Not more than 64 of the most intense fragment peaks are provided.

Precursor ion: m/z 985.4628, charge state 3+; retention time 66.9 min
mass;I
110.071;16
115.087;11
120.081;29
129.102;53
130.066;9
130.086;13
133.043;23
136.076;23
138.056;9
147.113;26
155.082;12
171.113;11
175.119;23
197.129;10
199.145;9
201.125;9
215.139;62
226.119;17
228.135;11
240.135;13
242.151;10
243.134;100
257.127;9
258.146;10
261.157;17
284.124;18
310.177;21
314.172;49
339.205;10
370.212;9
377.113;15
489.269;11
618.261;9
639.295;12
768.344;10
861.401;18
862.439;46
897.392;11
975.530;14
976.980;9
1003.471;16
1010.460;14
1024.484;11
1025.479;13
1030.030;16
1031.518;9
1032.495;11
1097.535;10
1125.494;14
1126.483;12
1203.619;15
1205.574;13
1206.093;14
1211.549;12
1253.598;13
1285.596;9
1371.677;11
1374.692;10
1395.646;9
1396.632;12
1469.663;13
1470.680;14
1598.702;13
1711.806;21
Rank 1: LEAAC(+57.02)TDLQQILESEKDLEEAEEYK
Est. probability: 0.99
Modified residues: carbamidomethylation on C5
Formula: C125H200N30O50S
Calculated monoisotopic mass: 2953.3750 Da
Error: -2.9 ppm
Explained intensity: 55%
Backbone bonds with an ion: 17 of 24
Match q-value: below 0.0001
Observed mass: 2953.367 Da
Order not fixed by the main ion series: L1-E2, T6-D7, L8-Q9, Q10-I11, S14-E15, A21-E23
Assigned peaks:
* 147.113 = y1
* 310.177 = y2
* 639.295 = y5
* 768.344 = y6
* 897.392 = y7
* 1010.460 = y8
* 1125.494 = y9
* 1253.598 = y10
* 1469.663 = y12
* 1598.702 = y13
* 1711.806 = y14
* 976.980 = y16++
* 1097.535 = y18++
* 1205.574 = y20++
* 1285.596 = y21++
* 243.134 = b2
* 314.172 = b3
* 129.102 = y1-H2O
* 130.086 = y1-NH3
* 1032.495 = y17-NH3++
* 1395.646 = b24-H2O++
* 215.139 = a2
* 240.135 = internal-EK-H2O
* 242.151 = internal-LQ
* 257.127 = internal-QQ
* 258.146 = internal-EK
* 377.113 = internal-C(+57.02)TD
* 133.043 = imm. C(cam)
* 136.076 = imm. Y

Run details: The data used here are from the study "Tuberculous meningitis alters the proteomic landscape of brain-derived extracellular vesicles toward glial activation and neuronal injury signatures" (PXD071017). The sample material stems from Oryctolagus cuniculus. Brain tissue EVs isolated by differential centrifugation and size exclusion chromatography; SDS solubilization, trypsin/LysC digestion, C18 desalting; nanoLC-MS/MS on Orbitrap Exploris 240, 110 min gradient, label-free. Proteins were cut into peptides with trypsin. The mass spectrometer used for acquisition was Orbitrap Exploris 240.